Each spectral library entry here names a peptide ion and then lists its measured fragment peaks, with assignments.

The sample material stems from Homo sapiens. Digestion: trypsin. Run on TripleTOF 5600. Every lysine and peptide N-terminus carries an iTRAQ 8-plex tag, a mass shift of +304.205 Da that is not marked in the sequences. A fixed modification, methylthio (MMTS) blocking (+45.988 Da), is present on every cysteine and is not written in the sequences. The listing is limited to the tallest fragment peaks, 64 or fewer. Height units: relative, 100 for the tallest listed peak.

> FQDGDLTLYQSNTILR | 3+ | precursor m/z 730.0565
136.077	64 "immonium Y"
143.107	11
145.104	10
159.096	10
175.118	41 "y(1)"
181.095	8
187.147	13
197.131	9
201.186	29
211.147	10
212.103	15
215.143	9
216.100	11
219.195	22
223.204	9
249.165	9
288.200	19 "y(2)"
289.220	10
292.130	15 "internal YQ"
305.214	13 "intact tag"
323.138	15
340.156	10
359.164	9
363.166	13
401.283	11 "y(3)"
408.229	11
426.242	9
451.315	27
452.282	33 "b(1)"
501.766	10
541.777	11
547.344	14
574.800	9
580.353	37
616.372	16 "y(5)"
617.375	17
662.365	60
693.444	26
695.366	23 "b(3)"
703.407	100 "y(6)"
739.411	10
752.393	11 "b(4)"
792.508	10
814.456	17 "y(7)-NH3"
815.419	9
831.467	79 "y(7)"
867.431	58 "b(5)"
868.411	32
869.397	12
977.546	11
980.490	16 "b(6)"
981.516	15
994.537	49 "y(8)"
995.524	14
996.565	18
1001.535	28
1063.527	12
1063.537	57 "b(7)-H2O"
1064.472	10
1064.555	17
1082.553	22
1107.658	9
1108.600	22
1194.637	13 "b(8)"
Assignment confidence: confident